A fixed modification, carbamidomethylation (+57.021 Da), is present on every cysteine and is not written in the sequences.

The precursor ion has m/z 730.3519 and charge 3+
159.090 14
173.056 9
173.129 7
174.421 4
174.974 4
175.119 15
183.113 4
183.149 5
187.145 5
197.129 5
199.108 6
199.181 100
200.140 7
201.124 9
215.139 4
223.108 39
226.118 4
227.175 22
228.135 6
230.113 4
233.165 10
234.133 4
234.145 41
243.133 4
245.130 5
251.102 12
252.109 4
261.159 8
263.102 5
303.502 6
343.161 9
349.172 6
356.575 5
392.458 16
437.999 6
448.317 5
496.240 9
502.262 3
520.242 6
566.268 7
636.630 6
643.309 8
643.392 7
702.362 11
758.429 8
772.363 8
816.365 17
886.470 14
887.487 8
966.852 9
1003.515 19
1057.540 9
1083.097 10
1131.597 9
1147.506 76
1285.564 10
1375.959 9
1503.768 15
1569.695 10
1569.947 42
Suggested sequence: IISYSNINHPFMEFFDSK [very likely, 90%]
Mods: none; Chemical formula: C102H145N23O29S; Backbone bonds with an ion: 6 of 17; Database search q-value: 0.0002; From protein: Neural proliferation differentiation and control protein (A0A5K4FBA6); Observed mass: 2188.034 Da; Order taken from the database: S3-H9, P10-E13, S17-K18
Peak labels:
199.181: a2
227.175: b2
234.145: y2
349.172: y3
496.240: y4
643.309: y5
1147.506: y9

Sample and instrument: In terms of species, the sample is from Schistosoma mansoni. Proteins were digested with trypsin.